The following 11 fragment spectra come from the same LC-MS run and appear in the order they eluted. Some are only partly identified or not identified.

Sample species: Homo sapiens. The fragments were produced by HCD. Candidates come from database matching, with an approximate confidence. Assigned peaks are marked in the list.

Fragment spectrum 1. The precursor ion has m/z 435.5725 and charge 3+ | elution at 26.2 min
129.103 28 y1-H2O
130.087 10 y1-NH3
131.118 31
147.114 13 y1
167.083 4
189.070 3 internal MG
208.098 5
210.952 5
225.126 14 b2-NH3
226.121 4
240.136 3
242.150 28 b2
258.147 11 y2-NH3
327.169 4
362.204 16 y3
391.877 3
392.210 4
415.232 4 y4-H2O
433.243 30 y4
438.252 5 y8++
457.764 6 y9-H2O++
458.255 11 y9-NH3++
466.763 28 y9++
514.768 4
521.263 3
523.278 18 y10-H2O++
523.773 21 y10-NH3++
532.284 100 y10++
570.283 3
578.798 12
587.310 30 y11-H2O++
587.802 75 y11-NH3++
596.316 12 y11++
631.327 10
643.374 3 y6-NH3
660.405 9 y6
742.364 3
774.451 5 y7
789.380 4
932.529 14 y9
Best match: LQMGTNKVASQK, 0.99
PTMs: none | Neutral mass: 1303.696 Da

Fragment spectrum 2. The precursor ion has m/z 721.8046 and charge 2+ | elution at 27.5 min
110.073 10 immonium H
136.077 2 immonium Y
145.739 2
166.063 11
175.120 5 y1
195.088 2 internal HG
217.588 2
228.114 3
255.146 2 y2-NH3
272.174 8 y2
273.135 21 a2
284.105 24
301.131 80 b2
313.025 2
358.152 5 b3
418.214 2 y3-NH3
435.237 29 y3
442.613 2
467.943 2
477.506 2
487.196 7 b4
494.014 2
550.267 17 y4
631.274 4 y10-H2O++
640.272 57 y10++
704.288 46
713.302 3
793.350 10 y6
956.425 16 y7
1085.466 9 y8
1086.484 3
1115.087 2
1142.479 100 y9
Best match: YHGEYQDDYPR, 0.99
PTMs: none | Neutral mass: 1441.595 Da

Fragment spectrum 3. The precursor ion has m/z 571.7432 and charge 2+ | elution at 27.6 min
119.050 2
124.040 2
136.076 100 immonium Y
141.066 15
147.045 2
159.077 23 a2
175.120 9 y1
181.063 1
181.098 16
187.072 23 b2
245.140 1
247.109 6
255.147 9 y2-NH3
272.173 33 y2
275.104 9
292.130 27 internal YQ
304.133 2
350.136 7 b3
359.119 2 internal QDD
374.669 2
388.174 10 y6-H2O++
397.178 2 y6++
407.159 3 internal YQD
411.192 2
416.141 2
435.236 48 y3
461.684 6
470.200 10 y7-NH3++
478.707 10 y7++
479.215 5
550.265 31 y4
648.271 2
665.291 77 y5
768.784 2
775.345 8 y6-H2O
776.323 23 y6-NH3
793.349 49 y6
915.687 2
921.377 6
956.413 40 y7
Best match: GEYQDDYPR, 0.99
PTMs: none | Neutral mass: 1141.472 Da

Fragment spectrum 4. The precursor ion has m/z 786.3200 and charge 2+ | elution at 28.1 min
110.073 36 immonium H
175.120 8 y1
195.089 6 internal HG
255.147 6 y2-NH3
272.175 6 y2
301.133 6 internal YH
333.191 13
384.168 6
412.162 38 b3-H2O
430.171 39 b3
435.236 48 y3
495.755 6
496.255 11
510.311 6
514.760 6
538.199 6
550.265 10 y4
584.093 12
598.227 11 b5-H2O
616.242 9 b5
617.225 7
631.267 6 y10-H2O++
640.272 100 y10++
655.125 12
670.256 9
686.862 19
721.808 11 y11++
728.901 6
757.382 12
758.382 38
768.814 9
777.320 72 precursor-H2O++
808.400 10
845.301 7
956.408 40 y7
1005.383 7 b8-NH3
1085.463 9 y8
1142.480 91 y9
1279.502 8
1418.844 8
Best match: EYHGEYQDDYPR, 0.90
PTMs: none | Neutral mass: 1570.625 Da

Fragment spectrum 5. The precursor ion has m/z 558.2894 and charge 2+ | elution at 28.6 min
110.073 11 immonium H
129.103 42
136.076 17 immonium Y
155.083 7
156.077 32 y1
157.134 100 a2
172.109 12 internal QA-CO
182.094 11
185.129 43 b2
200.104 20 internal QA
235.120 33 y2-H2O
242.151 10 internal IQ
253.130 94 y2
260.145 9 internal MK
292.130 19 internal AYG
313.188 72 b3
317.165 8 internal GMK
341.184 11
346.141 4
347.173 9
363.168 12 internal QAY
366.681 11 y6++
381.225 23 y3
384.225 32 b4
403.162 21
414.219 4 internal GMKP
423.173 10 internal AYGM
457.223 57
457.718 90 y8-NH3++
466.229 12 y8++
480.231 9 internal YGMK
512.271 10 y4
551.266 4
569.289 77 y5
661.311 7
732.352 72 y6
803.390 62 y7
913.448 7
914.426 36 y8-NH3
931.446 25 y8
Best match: AIQAYGMKPH, 0.99
PTMs: none | Neutral mass: 1114.564 Da

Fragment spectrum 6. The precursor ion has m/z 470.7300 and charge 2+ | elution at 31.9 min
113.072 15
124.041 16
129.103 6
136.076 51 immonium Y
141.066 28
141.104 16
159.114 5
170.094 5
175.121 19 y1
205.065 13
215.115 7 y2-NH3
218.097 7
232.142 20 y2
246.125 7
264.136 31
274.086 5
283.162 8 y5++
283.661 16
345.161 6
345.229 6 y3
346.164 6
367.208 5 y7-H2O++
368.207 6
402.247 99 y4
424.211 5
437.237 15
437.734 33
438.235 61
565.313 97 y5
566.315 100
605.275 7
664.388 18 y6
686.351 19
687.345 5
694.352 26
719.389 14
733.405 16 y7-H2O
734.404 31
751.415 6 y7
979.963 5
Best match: (ac)-M(ox)SVYGLGR, 0.90
PTMs: acetylation on the N-terminus and oxidation on M1 | Neutral mass: 939.445 Da

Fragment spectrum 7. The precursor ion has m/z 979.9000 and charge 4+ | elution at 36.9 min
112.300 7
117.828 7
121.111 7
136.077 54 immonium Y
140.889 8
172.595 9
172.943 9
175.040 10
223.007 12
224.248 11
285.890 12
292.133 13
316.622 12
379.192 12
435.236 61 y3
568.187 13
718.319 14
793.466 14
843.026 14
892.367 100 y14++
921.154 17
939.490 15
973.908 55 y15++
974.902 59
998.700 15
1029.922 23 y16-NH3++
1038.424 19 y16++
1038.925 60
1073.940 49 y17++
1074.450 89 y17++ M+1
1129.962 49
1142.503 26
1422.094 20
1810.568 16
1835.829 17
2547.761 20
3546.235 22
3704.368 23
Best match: (carb)-SQGTGTNGSEISDSDYQAEYPDEYHGEYQDDYPR, 0.60; none of these, 0.40
Neutral mass: 3915.571 Da

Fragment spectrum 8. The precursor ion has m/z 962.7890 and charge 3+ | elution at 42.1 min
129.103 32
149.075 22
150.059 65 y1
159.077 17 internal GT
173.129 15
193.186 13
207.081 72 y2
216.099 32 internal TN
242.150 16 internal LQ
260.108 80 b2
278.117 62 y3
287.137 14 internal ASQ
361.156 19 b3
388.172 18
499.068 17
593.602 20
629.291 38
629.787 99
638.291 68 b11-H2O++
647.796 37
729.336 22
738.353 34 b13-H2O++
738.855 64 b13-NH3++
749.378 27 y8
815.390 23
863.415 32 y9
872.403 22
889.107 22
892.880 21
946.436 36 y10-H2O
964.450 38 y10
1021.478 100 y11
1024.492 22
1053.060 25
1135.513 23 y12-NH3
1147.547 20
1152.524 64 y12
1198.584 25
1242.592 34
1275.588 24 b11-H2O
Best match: MQTDKPFDQTTISLQMGTNKGASQAGM, 0.90
PTMs: none | Neutral mass: 2885.345 Da

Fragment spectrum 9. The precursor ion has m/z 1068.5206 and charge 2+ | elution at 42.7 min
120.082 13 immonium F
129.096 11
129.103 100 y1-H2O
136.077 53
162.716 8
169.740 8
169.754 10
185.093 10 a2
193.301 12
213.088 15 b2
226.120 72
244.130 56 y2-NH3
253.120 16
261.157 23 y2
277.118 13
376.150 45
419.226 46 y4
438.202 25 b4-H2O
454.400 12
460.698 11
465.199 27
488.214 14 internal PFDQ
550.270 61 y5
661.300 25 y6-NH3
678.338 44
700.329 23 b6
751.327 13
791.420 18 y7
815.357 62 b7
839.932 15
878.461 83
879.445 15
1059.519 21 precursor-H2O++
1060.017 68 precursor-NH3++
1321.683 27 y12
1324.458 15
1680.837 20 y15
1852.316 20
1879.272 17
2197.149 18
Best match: (pyro)-QTDKPFDQTTISLQMGTNK, 0.90
PTMs: cyclisation to pyroglutamate on the N-terminus | Neutral mass: 2135.027 Da

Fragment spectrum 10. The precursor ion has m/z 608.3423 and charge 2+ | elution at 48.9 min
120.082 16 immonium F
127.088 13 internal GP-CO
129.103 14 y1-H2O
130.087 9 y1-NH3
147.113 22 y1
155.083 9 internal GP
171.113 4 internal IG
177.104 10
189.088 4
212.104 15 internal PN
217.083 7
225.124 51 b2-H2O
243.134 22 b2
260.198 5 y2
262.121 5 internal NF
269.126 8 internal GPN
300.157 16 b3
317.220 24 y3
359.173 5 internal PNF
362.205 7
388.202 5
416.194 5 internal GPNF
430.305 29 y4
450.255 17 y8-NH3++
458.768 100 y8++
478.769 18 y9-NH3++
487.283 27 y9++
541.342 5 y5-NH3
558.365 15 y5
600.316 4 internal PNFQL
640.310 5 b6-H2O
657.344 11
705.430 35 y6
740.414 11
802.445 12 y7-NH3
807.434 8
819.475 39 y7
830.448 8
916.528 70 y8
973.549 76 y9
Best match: (ac)-SIGPNFQLGLK, 0.99
PTMs: acetylation on the N-terminus | Neutral mass: 1214.670 Da

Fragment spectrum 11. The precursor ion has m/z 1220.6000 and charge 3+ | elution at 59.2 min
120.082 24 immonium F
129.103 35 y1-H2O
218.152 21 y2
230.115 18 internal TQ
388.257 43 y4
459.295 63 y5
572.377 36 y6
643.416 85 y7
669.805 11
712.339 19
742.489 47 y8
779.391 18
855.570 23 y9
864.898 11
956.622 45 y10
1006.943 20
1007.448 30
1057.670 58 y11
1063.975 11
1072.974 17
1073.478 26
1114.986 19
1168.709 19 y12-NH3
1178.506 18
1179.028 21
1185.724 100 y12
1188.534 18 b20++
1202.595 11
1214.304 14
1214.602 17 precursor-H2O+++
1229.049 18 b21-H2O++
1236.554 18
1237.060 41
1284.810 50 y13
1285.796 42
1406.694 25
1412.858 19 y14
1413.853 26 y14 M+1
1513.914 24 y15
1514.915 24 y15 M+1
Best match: (carb)-MKPHDIFEANDLFENGNMTQVQTTLVALAGLAK, 0.90
PTMs: carbamylation on the N-terminus | Neutral mass: 3658.778 Da